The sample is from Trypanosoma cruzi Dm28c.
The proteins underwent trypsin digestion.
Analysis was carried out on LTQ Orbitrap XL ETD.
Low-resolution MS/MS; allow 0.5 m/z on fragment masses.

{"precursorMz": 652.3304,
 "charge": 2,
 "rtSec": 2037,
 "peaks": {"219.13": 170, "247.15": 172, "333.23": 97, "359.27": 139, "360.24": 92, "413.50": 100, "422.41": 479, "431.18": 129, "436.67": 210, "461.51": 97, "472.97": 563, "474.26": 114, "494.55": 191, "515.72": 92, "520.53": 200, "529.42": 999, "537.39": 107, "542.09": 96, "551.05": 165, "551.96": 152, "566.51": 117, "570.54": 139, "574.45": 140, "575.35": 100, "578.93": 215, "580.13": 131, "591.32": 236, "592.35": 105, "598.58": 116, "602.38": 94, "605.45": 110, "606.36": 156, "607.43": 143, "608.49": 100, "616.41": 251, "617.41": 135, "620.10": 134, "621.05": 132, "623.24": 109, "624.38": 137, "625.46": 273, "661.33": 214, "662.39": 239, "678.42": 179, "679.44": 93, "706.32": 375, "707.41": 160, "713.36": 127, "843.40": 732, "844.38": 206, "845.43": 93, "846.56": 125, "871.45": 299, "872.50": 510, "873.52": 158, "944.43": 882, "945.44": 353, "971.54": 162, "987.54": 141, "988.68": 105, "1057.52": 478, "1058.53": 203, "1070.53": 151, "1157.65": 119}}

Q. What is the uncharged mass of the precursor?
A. 1302.646 Da; that is (m/z − 1.00728) times 2.

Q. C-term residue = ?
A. Residue: lysine (K).

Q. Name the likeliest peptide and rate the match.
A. FVITHDEEVSK
Confidence in the match: 0.99
Could also be: -

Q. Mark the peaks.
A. {"y3": 333.23, "y5": 591.32, "y6": 706.32, "y7": 843.40, "y7^2": 422.41, "y8": 944.43, "y8^2": 472.97, "y9": 1057.52, "y9^2": 529.42, "y10^2": 578.93, "b2": 247.15, "b3": 360.24, "b6": 713.36, "b8": 971.54, "b9": 1070.53, "b10": 1157.65, "a2": 219.13, "y5 M+1": 592.35, "y6 M+1": 707.41, "y7 M+1": 844.38, "y8 M+1": 945.44, "y9 M+1": 1058.53}

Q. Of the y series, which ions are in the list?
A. y3, y5, y6, y7, y8, y9 and y10.